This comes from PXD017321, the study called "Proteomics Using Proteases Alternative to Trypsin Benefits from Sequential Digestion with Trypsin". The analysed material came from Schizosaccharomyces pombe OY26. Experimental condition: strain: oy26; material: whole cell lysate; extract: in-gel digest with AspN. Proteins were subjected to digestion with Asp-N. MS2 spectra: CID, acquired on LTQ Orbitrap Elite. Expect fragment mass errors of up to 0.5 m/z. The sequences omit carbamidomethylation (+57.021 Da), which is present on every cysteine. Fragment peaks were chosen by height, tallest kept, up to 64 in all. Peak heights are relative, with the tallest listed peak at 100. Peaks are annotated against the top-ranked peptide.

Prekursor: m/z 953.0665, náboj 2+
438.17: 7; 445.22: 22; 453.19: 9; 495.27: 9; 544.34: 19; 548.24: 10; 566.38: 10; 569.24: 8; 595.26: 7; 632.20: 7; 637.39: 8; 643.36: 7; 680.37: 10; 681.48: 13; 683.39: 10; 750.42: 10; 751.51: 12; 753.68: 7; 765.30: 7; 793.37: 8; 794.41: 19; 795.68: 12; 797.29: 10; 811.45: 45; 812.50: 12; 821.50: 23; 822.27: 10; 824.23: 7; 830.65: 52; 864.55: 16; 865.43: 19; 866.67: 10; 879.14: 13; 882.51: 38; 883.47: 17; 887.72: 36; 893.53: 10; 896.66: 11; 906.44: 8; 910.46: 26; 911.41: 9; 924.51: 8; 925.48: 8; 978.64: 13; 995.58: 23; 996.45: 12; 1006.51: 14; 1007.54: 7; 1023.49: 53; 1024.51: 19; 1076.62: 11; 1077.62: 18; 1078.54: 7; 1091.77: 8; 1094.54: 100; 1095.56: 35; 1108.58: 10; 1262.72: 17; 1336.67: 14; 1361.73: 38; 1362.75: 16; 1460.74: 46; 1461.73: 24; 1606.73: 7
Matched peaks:
445.22: y4
544.34: y5 +V
643.36: y6 +V
811.45: y8 +PA
882.51: y9 +A
995.58: y10 +I
1108.58: y11 +I
1336.67: y13 +NN
1606.73: y16 +GNV
569.24: b6
683.39: b7 +N
797.29: b8 +N
910.46: b9 +I
1023.49: b10 +I
1094.54: b11 +A
1262.72: b13 +PA
1361.73: b14 +V
681.48: b14^2
1460.74: b15 +V
830.65: b17^2 +KA
887.72: b18^2 +N
793.37: y8-18
794.41: y8-17
865.43: y9-17
453.19: b5-17
893.53: b9-17
1006.51: b10-17
1076.62: b11-18
1077.62: b11-17
812.50: y8 13C
883.47: y9 13C
911.41: b9 13C
996.45: y10 13C
1007.54: b10-17 13C
1024.51: b10 13C
1078.54: b11-17 13C
1095.56: b11 13C
1362.75: b14 13C
1461.73: b15 13C
Interpretation: KAVGNVNNIIAPAVVKANL (99%)
PTMs: none | Chemical formula: C85H149N25O24 | Calculated monoisotopic mass: 1904.1207 Da | Error: -1.2 ppm | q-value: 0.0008 | From protein: Enolase 1-1 (eno101, P40370) | Position in protein: 64-82 | Taxon: Schizosaccharomyces pombe | Precursor neutral mass: 1904.118 Da | Order taken from the database: K1-V3, G4-V6, P12-A13, K16-A17